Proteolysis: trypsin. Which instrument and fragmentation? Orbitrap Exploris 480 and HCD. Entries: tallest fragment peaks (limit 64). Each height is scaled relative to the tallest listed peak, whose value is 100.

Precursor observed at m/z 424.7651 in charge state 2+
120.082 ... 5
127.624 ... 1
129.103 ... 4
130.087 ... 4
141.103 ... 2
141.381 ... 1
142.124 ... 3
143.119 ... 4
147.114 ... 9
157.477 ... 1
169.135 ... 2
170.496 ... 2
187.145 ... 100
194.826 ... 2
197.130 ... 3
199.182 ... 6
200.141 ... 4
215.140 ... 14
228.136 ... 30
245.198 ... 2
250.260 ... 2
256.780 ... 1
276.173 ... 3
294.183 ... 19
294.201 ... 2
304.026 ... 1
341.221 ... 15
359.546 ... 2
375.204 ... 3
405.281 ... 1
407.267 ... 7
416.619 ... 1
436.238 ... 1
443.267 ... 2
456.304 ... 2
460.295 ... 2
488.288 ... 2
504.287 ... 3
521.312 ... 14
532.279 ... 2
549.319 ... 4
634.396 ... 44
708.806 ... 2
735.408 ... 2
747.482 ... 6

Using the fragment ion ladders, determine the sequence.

Since the precursor at m/z 424.7651 has charge 2+, its neutral mass is 847.516 Da.

Stepping through the y ions from the C-terminus, beginning from water plus a proton (19.018):
y1 147.114: +128.096 = K
y2 294.183: +147.069 = F
y3 407.267: +113.084 = L/I
y4 521.312: +114.045 = N
y5 634.396: +113.084 = L/I
y6 747.482: +113.086 = L/I
From the end of the y ladder to the whole peptide (MH+): 101.04 = T

The matched peptide is TLINLFK, calculated mass 847.517 Da. Note that the steps do not separate L from I.

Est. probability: 99%
Labelled peaks: 187.145: a2; 634.396: y5; 228.136: internal-IN; 294.183: y2; 341.221: internal-LIN; 521.312: y4; 215.140: b2; 147.114: y1; 407.267: y3; 747.482: y6; 120.082: immonium F; 200.141: internal-IN-CO; 130.087: y1-NH3; 129.103: y1-H2O; 375.204: internal-NLF; 276.173: y2-H2O; 504.287: y4-NH3; 197.130: b2-H2O; 488.288: internal-INLF